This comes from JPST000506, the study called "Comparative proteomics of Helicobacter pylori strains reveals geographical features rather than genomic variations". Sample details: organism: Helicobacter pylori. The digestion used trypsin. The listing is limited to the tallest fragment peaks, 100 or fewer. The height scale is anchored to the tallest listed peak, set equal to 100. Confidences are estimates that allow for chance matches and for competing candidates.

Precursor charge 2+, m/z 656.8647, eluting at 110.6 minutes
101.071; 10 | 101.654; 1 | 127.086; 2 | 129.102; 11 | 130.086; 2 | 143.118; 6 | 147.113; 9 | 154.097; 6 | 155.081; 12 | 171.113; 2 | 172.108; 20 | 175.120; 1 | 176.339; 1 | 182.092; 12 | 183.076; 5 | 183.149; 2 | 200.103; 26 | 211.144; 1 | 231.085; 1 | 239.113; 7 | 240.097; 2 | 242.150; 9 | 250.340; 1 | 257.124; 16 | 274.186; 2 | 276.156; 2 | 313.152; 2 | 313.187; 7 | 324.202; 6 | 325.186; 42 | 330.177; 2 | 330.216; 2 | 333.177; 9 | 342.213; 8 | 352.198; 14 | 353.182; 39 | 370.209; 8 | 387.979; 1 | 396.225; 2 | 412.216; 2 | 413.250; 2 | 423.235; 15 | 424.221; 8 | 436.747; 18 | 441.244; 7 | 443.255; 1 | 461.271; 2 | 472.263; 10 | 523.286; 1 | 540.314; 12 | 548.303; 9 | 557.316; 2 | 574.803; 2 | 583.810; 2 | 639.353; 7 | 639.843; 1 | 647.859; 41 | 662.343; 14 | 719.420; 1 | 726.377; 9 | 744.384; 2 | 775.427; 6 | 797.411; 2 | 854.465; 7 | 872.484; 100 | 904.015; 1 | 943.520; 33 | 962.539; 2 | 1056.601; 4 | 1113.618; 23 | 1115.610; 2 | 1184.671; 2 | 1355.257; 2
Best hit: QAGLAPLNSKGEK
Confidence in the match: near certain
PTMs: none
Elemental formula: C56H97N17O19
Share of listed intensity explained: 90%
Order not fixed by the main ion series: none
Peak annotations:
y_1: 147.113
y_2: 276.156
y_3: 333.177
y_4: 461.271
y_5: 548.303
y_6: 662.343
y_7: 775.427
y_8: 872.484
y_8^2: 436.747
y_9: 943.520
y_9^2: 472.263
y_10: 1056.601
y_11: 1113.618
y_11^2: 557.316
y_12: 1184.671
b_2: 200.103
b_3: 257.124
b_4: 370.209
b_5: 441.244
b_12^2: 583.810
y_1-18: 129.102
y_1-17: 130.086
y_4-18: 443.255
y_8-18: 854.465
b_2-18: 182.092
b_2-17: 183.076
b_3-18: 239.113
b_3-17: 240.097
b_4-18: 352.198
b_4-17: 353.182
b_5-18: 423.235
b_5-17: 424.221
b_10-18: 962.539
b_12-18^2: 574.803
a_1: 101.071
a_2: 172.108
a_4: 342.213
a_5: 413.250
parent-18^2: 647.859
int GL-28: 143.118
int GL: 171.113
int PL-28: 183.149
int PL: 211.144
int AGL: 242.150
int AGLA: 313.187
int PLN: 325.186
int NSK: 330.177
int APLN: 396.225
int PLNS: 412.216
int PLNSK: 540.314